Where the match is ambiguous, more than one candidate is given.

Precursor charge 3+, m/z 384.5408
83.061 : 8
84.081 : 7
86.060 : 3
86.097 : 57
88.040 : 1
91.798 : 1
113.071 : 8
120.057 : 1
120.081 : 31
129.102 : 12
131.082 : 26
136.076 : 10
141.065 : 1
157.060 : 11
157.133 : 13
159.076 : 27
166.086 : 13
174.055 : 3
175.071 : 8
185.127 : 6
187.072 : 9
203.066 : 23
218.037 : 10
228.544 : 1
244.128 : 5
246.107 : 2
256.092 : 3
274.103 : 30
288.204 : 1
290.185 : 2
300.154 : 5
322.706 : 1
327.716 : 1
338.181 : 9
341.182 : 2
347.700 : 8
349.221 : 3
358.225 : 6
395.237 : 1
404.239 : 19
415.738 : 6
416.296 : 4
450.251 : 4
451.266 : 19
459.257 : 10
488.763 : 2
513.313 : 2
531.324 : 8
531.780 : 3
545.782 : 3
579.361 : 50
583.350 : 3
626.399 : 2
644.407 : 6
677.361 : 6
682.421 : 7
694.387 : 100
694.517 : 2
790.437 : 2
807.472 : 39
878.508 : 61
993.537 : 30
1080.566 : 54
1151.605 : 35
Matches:
  ASDALDKIRY (very strong)
Molecular formula: C50H82N14O17
Calculated monoisotopic mass: 1150.5982 Da
Precursor error: +2.0 ppm
Cleavages seen: 8 of 9
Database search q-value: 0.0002
Peak annotations: 338.181 is y2, 451.266 is y3, 579.361 is y4, 290.185 is y4²⁺, 694.387 is y5, 347.700 is y5²⁺, 807.472 is y6, 404.239 is y6²⁺, 878.508 is y7, 993.537 is y8, 1080.566 is y9, 159.076 is b2, 274.103 is b3, 677.361 is y5-NH3, 395.237 is y6-H2O²⁺, 488.763 is y8-NH3²⁺, 531.780 is y9-H2O²⁺, 141.065 is b2-H2O, 256.092 is b3-H2O, 131.082 is a2, 246.107 is a3, 1151.605 is prec, 157.133 is int(AL-CO), 175.071 is int(SD-CO), 185.127 is int(AL), 187.072 is int(DA), 203.066 is int(SD), 244.128 is int(DK), 300.154 is int(DAL), 513.313 is int(DKIR), 84.081 is immonium K-NH3, 86.097 is immonium L/I, 88.040 is immonium D, 136.076 is immonium Y

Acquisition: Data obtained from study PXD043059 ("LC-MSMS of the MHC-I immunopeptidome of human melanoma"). The sample was taken from Homo sapiens. Experimental condition: extract: MHC class I immunoprecipitated peptides. No protease step here; the peptides were measured undigested. Acquired on orbitrap.